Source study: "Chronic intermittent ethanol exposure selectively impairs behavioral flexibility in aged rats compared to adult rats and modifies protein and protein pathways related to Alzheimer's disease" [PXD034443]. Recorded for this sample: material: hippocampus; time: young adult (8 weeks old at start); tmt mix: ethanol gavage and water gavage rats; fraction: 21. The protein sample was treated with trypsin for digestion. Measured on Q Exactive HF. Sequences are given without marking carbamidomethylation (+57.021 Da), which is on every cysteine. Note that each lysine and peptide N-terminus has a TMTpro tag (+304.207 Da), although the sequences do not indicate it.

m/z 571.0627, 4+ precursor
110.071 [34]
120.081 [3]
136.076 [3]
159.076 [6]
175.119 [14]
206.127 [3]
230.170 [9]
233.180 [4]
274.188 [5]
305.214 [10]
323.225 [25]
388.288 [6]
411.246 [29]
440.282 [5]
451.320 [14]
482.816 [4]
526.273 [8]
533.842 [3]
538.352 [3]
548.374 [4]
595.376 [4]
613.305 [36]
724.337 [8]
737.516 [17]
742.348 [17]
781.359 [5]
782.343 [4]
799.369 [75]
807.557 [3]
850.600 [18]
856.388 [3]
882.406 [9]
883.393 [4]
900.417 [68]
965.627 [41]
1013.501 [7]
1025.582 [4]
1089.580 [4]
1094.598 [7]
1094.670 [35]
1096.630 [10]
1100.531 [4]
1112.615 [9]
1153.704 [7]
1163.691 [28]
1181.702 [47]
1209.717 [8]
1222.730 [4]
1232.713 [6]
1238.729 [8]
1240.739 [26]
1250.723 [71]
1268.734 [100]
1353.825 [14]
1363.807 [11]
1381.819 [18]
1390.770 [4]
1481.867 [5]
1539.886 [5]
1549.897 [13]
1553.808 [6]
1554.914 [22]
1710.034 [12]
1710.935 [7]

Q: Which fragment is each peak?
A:
175.12	y1 +R
274.19	y2 +V
411.25	y3 +H
206.13	y3++
526.27	y4 +D
613.31	y5 +S
742.35	y6 +E
799.37	y7 +G
900.42	y8 +T
1013.50	y9 +L
1100.53	y10 +S
737.52	b1 +K
850.60	b2 +I
965.63	b3 +D
1094.67	b4 +E
1181.70	b5 +S
1268.73	b6 +S
1381.82	b7 +L
1539.89	b9 +TG
724.34	y6-H2O
781.36	y7-H2O
782.34	y7-NH3
882.41	y8-H2O
883.39	y8-NH3
1163.69	b5-H2O
1250.72	b6-H2O
1363.81	b7-H2O
1153.70	a5
1240.74	a6
1353.83	a7
159.08	int. TG
110.07	imm(H)
305.21	tag ion

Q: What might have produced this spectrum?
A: KIDESSLTGESDHVR [secure, 99%]